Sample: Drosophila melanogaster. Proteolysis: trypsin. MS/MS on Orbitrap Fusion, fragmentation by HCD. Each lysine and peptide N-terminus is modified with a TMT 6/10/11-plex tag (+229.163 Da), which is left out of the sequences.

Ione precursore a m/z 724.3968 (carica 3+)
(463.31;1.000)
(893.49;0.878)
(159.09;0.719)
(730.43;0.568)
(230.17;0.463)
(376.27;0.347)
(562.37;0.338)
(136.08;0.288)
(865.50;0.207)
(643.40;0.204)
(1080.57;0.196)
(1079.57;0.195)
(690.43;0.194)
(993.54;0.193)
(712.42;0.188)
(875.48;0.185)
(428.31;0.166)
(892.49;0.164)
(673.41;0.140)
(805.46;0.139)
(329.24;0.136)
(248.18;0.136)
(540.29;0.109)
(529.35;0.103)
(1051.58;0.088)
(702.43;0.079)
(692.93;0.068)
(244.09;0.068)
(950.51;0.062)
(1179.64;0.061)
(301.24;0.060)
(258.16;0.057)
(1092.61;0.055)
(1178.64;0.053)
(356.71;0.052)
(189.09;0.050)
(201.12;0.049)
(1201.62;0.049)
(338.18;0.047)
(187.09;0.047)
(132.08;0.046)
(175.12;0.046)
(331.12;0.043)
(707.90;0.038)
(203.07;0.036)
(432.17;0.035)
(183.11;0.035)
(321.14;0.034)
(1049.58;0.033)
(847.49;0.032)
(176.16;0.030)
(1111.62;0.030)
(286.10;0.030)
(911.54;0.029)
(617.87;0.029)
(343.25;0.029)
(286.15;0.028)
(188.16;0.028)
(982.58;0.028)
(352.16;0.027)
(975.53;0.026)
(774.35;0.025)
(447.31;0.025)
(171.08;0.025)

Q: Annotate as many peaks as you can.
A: 136.08: immonium Y | 159.09: immonium W | 171.08: TS-H2O internal | 183.11: VT-H2O internal | 189.09: TS internal | 201.12: VT internal | 203.07: SD internal | 230.17: intact tag | 244.09: DQ internal | 258.16: WV-CO internal | 286.15: WV internal | 301.24: a1+ | 329.24: b1+ | 331.12: SDQ internal | 376.27: y1+ | 428.31: b2+ | 432.17: TSDQ internal | 463.31: y2+ | 529.35: b3+ | 562.37: y3+ | 643.40: b4+ | 673.41: y4-NH3+ | 690.43: y4+ | 702.43: a5+ | 712.42: b5-H2O+ | 730.43: b5+ | 805.46: y5+ | 865.50: a6+ | 875.48: b6-H2O+ | 892.49: y6+ | 893.49: b6+ | 975.53: y7-H2O+ | 993.54: y7+ | 1051.58: a7+ | 1079.57: b7+ | 1080.57: b7+ M+1 | 1092.61: y8+ | 1178.64: b8+ | 1179.64: b8+ M+1

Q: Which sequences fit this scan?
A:
1. VVTNSYWVTSDQVSK, probability 0.99

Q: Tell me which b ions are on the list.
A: b1, b2, b3, b4, b5, b6, b7 and b8.